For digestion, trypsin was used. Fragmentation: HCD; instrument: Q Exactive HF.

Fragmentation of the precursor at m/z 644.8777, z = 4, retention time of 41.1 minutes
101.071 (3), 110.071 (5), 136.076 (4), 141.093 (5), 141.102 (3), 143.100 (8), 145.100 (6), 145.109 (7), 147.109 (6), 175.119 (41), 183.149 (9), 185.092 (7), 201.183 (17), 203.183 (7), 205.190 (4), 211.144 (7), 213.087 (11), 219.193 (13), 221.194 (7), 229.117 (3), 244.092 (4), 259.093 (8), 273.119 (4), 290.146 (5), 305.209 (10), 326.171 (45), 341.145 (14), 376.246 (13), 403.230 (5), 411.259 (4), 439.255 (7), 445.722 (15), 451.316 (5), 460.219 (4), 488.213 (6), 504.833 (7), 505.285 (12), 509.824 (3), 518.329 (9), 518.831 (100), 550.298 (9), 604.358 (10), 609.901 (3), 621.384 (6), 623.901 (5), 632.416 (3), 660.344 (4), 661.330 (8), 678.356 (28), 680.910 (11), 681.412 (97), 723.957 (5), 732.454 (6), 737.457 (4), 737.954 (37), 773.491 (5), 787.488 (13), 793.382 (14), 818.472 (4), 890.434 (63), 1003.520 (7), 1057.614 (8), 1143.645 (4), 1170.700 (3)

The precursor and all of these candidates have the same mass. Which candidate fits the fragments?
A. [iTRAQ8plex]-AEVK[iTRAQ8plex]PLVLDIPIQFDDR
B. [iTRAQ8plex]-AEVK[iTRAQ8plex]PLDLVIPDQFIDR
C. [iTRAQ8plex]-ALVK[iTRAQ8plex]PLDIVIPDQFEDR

Selected: B, [iTRAQ8plex]-AEVK[iTRAQ8plex]PLDLVIPDQFIDR.

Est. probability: 99%
Ions assigned:
518.831 → b4++
681.412 → b7++
890.434 → y7
326.171 → PLD internal
175.119 → y1
737.954 → b8++
678.356 → y5
445.722 → y7++
793.382 → y6
341.145 → PDQ internal
376.246 → b1
787.488 → b9++
505.285 → b2
213.087 → PD internal
604.358 → b3
183.149 → PL-CO internal
550.298 → y4
661.330 → y5-NH3
439.255 → PLDL internal
211.144 → PL internal
1003.520 → y8
185.092 → PD-CO internal
488.213 → PDQF internal
403.230 → y3
290.146 → y2
623.901 → b6++
244.092 → DQ internal
273.119 → y2-NH3
660.344 → y5-H2O
101.071 → imm. Q
229.117 → EV internal
509.824 → b4-H2O++